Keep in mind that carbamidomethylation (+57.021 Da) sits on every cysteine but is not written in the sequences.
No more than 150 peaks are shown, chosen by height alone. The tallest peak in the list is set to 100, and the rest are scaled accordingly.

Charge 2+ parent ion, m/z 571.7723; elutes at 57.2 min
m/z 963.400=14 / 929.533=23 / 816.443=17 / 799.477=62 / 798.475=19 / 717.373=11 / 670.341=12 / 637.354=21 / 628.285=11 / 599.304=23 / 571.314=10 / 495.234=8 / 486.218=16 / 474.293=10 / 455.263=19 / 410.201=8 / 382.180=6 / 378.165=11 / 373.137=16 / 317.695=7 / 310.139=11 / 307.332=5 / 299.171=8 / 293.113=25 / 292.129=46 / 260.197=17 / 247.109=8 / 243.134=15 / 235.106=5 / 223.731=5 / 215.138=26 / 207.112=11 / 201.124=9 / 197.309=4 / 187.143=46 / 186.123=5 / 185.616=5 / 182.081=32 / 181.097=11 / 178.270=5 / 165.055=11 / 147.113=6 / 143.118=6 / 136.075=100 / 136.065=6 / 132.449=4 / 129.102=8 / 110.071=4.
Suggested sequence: LEENIAYQY, 0.99
PTMs: none; Elemental formula: C52H75N11O18; Calculated monoisotopic mass: 1141.5292 Da; Error: +0.8 ppm; Matched intensity: 43%; Bond coverage: 6 of 8; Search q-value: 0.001; Measured neutral mass: 1141.530 Da; Specificity: one end was not made by the enzyme
Assignments: 136.08 -> imm(Y), 182.08 -> y(1), 215.14 -> a(2), 243.13 -> b(2), 292.13 -> y(2)-H2O, 293.11 -> y(2)-NH3, 299.17 -> internal NIA, 310.14 -> y(2), 373.14 -> internal EEN, 486.22 -> b(4), 599.30 -> b(5), 670.34 -> b(6)

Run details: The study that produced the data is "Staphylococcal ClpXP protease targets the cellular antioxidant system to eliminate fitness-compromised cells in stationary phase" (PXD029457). The sample comes from Staphylococcus aureus. The study asks how Staphylococcus aureus maintains population fitness in stationary phase after growth with excess glucose, proposing that acetate-induced protein damage triggers ClpXP-dependent cell death by degrading antioxidant capacity. Proteomes of a clpP mutant and wild type were compared in stationary phase, with three biological replicates per group. The enzyme used for digestion was trypsin. The peptides were measured on Orbitrap Fusion Lumos.